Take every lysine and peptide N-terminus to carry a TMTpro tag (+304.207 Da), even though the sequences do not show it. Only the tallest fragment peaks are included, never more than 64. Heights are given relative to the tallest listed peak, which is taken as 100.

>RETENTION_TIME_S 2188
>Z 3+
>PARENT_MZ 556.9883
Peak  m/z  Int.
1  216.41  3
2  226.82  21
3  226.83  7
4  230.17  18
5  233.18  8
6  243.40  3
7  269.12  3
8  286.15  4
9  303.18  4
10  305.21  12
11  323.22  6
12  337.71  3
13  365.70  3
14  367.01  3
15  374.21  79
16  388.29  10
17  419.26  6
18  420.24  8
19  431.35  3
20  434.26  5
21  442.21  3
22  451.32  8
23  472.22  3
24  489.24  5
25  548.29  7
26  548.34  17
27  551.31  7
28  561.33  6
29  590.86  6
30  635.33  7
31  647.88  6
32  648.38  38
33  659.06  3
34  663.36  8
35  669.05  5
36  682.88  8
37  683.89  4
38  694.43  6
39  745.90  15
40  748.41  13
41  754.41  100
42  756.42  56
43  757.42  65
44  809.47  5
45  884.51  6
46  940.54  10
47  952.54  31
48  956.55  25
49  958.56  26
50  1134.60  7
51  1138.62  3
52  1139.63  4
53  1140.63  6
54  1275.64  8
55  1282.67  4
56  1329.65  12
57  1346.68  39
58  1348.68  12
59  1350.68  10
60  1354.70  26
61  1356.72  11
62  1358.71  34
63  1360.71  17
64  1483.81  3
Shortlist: {"NESLKDAQR": 0.99}
Modifications: only the fixed ones | Formula: C58[13C]14H123N17[15N]4O23 | Calculated mass: 1667.9452 Da | Protein match: FecR protein domain-containing protein (Bd3031, Q6MIW4) | Position in protein: 852-860 | Protein's organism: Bdellovibrio bacteriovorus | Order not fixed by the main ion series: Q8-R9
What each peak is:
ion	m/z
y2-NH3	286.15
y2	303.18
intact tag	305.21
y3	374.21
b1	419.26
y4-NH3	472.22
y4	489.24
b2	548.29
prec-NH3³⁺	551.31
y7²⁺	561.33
b5²⁺	590.86
b3	635.33
b6²⁺	648.38
b7²⁺	683.89
b4	748.41

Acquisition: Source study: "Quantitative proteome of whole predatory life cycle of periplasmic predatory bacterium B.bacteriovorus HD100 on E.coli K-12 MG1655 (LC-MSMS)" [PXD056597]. The sample originates from Bdellovibrio bacteriovorus HD100. Protein digestion was performed with trypsin. MS instrument: Orbitrap Fusion Lumos.